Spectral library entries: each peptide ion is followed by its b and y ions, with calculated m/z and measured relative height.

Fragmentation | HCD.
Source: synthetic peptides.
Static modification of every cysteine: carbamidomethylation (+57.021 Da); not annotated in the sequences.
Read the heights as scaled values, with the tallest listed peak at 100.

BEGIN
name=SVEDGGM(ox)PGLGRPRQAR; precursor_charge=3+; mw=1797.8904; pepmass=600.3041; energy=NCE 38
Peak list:
    175.119: 45 "y1"
    187.108: 100 "b2"
    246.156: 7 "y2"
    314.188: 13 "y5++"
    316.150: 10 "b3"
    374.215: 11 "y3"
    420.749: 8 "y7++"
    505.802: 9 "y9++"
    554.328: 85 "y10++"
    627.369: 19 "y5"
    656.357: 7 "y12++"
    684.867: 32 "y13++"
    742.381: 15 "y14++"
    806.902: 30 "y15++"
END

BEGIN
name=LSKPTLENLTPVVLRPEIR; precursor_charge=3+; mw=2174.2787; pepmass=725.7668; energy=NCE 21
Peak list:
    175.119: 2 "y1"
    201.123: 2 "b2"
    288.203: 16 "y2"
    329.218: 14 "b3"
    426.271: 1 "b4"
    539.840: 2 "y9++"
    590.364: 1 "y10++"
    640.403: 2 "b6"
    646.906: 2 "y11++"
    703.928: 7 "y12++"
    768.449: 11 "y13++"
    824.991: 3 "y14++"
    875.515: 3 "y15++"
    924.041: 100 "y16++"
    944.549: 14 "b17++"
END

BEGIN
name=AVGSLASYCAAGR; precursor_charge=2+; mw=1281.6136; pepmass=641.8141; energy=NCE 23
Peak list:
    171.113: 23 "b2"
    175.119: 2 "y1"
    228.134: 8 "b3"
    232.140: 13 "y2"
    303.178: 8 "y3"
    315.166: 17 "b4"
    374.215: 8 "y4"
    428.193: 2 "y8++"
    428.250: 21 "b5"
    484.735: 5 "y9++"
    499.287: 19 "b6"
    528.251: 5 "y10++"
    534.245: 23 "y5"
    556.761: 25 "y11++"
    586.320: 6 "b7"
    606.296: 6 "y12++"
    697.309: 32 "y6"
    749.383: 3 "b8"
    784.341: 83 "y7"
    855.378: 100 "y8"
    909.413: 1 "b9"
    968.462: 27 "y9"
    980.451: 2 "b10"
    1051.488: 3 "b11"
    1055.494: 7 "y10"
    1108.509: 1 "b12"
    1112.515: 45 "y11"
END